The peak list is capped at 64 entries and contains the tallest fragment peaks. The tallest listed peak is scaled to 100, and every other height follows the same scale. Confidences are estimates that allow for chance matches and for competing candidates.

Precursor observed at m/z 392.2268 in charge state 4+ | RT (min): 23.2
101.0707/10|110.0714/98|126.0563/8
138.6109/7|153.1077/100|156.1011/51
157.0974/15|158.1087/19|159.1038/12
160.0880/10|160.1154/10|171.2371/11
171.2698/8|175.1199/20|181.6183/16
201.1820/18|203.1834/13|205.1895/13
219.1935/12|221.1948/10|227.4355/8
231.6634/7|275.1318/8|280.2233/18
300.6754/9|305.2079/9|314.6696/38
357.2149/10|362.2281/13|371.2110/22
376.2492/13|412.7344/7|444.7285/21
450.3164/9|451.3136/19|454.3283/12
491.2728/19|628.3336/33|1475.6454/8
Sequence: (itraq8)-GEHIM(ox)QVK(itraq8)
Match confidence: near certain
Also possible: n/a
Modifications: an iTRAQ 8-plex tag on the N-terminus, oxidation on M5 and an iTRAQ 8-plex tag on K8 | Formula: C54[13C]14H116N18[15N]2O19S | Share of listed intensity explained: 38% | Backbone bonds with an ion: 6 of 7 | Precursor neutral mass: 1564.878 Da
Annotated peaks: Q immonium at 101.0707 | H immonium at 110.0714 | cleaved tag at 305.2079 | b3^2 at 314.6696 | b1 at 362.2281 | b4^2 at 371.2110 | b5^2 at 444.7285 | y1 at 451.3136 | b2 at 491.2728 | b3 at 628.3336

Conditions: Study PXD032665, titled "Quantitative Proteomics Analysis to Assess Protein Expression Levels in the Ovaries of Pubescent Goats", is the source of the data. Source species: Capra hircus. Sample conditions: strain: Anhui white goat; material: ovary; itraq mix: prepubertal and pubertal ovaries. The digest was prepared with trypsin. These spectra were measured on Q Exactive HF.